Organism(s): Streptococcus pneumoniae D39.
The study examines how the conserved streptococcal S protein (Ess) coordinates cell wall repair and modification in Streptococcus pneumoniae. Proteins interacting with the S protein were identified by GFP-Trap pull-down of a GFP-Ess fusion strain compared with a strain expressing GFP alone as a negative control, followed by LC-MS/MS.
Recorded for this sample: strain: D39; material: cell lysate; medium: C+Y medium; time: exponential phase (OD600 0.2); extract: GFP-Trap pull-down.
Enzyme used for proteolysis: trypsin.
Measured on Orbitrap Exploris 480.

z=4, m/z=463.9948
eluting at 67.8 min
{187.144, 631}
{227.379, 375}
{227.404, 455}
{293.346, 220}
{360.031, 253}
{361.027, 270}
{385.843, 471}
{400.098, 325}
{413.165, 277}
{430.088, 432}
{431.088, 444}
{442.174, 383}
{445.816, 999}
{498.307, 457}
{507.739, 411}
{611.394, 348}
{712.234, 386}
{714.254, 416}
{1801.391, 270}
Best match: IREVILDPSHTQMDAK
Probability correct: 60%
Neutral mass: 1851.950 Da
Annotation:
498.307,b4
507.739,y9 2+
611.394,b5